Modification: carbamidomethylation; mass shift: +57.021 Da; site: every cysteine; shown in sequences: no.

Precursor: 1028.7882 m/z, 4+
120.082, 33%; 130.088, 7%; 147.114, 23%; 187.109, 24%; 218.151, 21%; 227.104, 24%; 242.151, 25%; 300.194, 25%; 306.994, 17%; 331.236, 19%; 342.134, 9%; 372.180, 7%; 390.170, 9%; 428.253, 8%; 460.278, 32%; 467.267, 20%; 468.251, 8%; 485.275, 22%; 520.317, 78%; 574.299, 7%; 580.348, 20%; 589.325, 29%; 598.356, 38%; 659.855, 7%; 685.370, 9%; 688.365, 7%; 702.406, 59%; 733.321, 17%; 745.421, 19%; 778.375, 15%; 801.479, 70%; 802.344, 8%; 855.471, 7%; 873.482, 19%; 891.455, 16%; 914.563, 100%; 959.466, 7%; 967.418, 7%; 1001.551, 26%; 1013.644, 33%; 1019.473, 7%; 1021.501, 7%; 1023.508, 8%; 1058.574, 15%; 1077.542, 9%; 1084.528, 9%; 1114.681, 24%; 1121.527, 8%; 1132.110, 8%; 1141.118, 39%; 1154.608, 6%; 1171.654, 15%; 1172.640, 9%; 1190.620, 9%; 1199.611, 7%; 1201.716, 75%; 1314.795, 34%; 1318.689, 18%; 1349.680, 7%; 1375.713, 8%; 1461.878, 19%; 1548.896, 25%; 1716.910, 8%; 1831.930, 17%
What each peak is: {"imm(F)": 120.08, "y1-NH3": 130.09, "y1": 147.11, "b2": 187.11, "y2": 218.15, "internal-PE": 227.10, "internal-IQ": 242.15, "b3": 300.19, "y3": 331.24, "internal-DPE": 342.13, "internal-IEE": 372.18, "internal-PEY": 390.17, "b4": 428.25, "y4": 460.28, "b5-H2O": 467.27, "b5-NH3": 468.25, "b5": 485.28, "b6-H2O": 580.35, "y5": 589.33, "b6": 598.36, "y6": 702.41, "b7": 745.42, "y7": 801.48, "b8-H2O": 855.47, "b8": 873.48, "y8": 914.56, "b9": 1001.55, "y9": 1013.64, "b10": 1058.57, "y10": 1114.68, "y22-H2O²⁺": 1132.11, "y22²⁺": 1141.12, "b11": 1171.65, "y11": 1201.72, "y12": 1314.80, "b12": 1318.69, "b13": 1375.71, "y13": 1461.88, "y14": 1548.90, "b16": 1716.91, "b17": 1831.93}
Top hit: SVIQGLFQQGLM(+15.99)GIEVDPEYGGTGASFLSTVLVIEELAK
Match confidence: 99%
PTMs: oxidation on M12; Formula: C185H295N43O60S; Share of listed intensity explained: 79%; Bonds covered: 28 of 38; Protein match: Short/branched chain specific acyl-CoA dehydrogenase, mitochondrial (ACADSB, P45954); Position in protein: 92-130; Measured neutral mass: 4111.124 Da

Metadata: The analysed material came from Homo sapiens. enzyme=trypsin. MS/MS fragmentation: HCD.